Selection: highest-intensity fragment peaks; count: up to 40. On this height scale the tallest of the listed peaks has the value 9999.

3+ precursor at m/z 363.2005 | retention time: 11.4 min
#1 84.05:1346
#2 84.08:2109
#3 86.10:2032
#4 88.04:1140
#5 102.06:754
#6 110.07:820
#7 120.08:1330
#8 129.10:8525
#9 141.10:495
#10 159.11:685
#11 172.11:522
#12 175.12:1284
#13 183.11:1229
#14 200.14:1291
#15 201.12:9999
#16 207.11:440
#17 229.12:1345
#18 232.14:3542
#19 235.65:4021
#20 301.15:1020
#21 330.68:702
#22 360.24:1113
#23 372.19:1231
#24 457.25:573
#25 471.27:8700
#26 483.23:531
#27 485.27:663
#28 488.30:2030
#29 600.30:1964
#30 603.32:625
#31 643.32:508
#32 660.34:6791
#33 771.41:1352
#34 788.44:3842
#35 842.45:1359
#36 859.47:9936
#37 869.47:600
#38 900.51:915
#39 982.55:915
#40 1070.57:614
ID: DLAKGDQKGR (almost certain, 99%)
Elemental formula: C44H78N16O16
Calculated monoisotopic mass: 1086.5782 Da
Bond coverage: 8 of 9
Protein's organism: Homo sapiens
Order not fixed by the main ion series: D1-L2
Ions assigned: 84.05 imm. Q-NH3, 84.08 imm. K-NH3, 86.10 imm. L/I, 88.04 a1, 172.11 y3-NH3 2+, 175.12 y1, 200.14 AK internal, 201.12 a2, 229.12 b2, 232.14 y2, 301.15 KGD internal, 330.68 y6 2+, 360.24 y3, 372.19 DQK internal, 471.27 y4-NH3, 485.27 b5, 488.30 y4, 600.30 b6, 603.32 y5, 643.32 y6-NH3, 660.34 y6, 771.41 y7-NH3, 788.44 y7, 842.45 y8-NH3, 859.47 y8

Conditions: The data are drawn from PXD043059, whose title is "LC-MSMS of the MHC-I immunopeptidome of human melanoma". Taxon: Homo sapiens. The sample: extract: MHC class I immunoprecipitated peptides. Measurement was carried out with no protease digestion. Spectra were acquired on orbitrap.